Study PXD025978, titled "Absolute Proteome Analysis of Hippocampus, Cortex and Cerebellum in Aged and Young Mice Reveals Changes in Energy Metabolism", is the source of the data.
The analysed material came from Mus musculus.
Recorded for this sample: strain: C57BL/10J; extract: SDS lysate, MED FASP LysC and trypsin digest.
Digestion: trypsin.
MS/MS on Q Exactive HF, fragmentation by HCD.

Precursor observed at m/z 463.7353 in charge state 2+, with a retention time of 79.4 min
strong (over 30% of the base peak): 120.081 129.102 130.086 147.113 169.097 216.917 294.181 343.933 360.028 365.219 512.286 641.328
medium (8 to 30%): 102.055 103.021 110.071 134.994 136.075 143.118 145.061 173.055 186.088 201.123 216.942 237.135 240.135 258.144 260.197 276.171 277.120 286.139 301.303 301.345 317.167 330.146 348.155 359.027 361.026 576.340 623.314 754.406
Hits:
1. DGIEFAFK (0.99)
Error: +1.6 ppm
Backbone bonds with an ion: 6 of 7
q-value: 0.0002
Neutral mass: 925.456 Da
Stretches of unproven order: D1-G2
Interpreted peaks:
  641.328 y5
  294.181 y2
  147.113 y1
  120.081 Imm-F
  129.102 y1-H2O
  512.286 y4
  365.219 y3
  130.086 y1-NH3
  623.314 y5-H2O
  348.155 int. EFA
  102.055 Imm-E
  173.055 b2
  145.061 a2
  330.146 int. EFA-H2O
  286.139 b3
  276.171 y2-H2O
  754.406 y6
  258.144 a3
  277.120 int. EF